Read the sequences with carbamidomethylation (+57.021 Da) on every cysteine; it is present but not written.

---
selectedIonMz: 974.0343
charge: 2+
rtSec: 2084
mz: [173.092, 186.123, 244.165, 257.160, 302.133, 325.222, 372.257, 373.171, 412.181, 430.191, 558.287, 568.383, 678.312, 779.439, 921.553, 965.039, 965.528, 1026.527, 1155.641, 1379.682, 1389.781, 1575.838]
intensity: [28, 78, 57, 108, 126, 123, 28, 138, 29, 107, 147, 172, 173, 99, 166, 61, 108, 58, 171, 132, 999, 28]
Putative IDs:
1) TAEAGKPAQATPQQPVKPK (confidence 99%)
Chemical formula: C85H143N25O27
Theoretical neutral mass: 1946.0585 Da
Precursor error: -2.3 ppm
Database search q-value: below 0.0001
Source protein: Cell division protein (PP_5090, Q88CU0)
Protein positions: 66-84
Organism: Pseudomonas putida
Identified fragments:
ion	m/z
y2 +PK	244.17
y3 +K	372.26
y5 +PV	568.38
y8 +PQQ	921.55
y13	1389.78
b2 +TA	173.09
b3 +E	302.13
b4 +A	373.17
b5 +G	430.19
b6 +K	558.29
b11	1026.53
b14 +PQQ	1379.68
b16 +PV	1575.84
y15-NH3 2+	779.44
b5-H2O	412.18
prec-H2O 2+	965.04
prec-NH3 2+	965.53
internal GK	186.12
internal AGK	257.16
internal PVK	325.22

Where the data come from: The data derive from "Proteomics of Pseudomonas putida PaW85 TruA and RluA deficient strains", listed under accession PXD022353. The sample was obtained from Pseudomonas putida KT2440. Experimental condition: strain: PaW85 (KT2440 isogenic); material: whole cells; genotype: wild type; medium: M9 glucose + casamino acids; time: mid-log phase. The proteins were cleaved with trypsin. Acquisition instrument: LTQ Orbitrap XL.